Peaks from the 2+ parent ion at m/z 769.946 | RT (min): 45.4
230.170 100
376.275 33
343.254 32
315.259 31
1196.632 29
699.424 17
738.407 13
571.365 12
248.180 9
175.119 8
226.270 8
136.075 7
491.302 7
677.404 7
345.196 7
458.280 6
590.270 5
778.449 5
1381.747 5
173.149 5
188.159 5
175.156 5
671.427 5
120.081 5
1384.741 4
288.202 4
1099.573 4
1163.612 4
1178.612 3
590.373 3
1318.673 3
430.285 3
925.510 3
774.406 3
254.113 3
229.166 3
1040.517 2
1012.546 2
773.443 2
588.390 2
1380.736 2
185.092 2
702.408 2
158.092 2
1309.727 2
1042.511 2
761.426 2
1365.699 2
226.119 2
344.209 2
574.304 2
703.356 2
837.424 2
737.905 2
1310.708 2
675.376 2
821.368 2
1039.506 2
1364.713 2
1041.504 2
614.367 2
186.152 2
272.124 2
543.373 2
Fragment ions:
120.081: imm(F)
230.170: cleaved tag
254.113: internal PSS-H2O
272.124: internal PSS
315.259: a(1)
343.254: b(1)
376.275: y(1)
491.302: y(2)
590.373: y(3)
614.367: b(4)
677.404: y(4)
761.426: b(5)
778.449: y(5)
925.510: y(6)
1012.546: y(7)
1099.573: y(8)
1163.612: b(9)
1178.612: y(9)-H2O
1196.632: y(9)
Top candidate: (+229.16)-IPSSFTSVDK(+229.16)
Confidence in the match: almost certain, 99%
Mods: a TMT 6/10/11-plex tag on the N-terminus and a TMT 6/10/11-plex tag on K10
Monoisotopic mass: 1537.8758 Da
Explained intensity: 60%
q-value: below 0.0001
Protein: Terminal uridylyltransferase 4 (TUT4, Q5TAX3)
Protein's organism: Homo sapiens
Observed mass: 1537.877 Da
Order not fixed by the main ion series: none

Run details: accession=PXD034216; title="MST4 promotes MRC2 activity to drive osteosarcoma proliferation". Species sampled: Homo sapiens. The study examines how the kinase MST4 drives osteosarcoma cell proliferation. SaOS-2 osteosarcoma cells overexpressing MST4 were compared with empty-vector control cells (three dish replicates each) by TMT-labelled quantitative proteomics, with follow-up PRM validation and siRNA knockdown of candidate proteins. Sample details: strain: SaOS-2; material: osteosarcoma cells; tmt mix: MST4 overexpression and empty vector control, three replicates each. Proteolysis was carried out with trypsin. These are HCD spectra acquired on Orbitrap Fusion.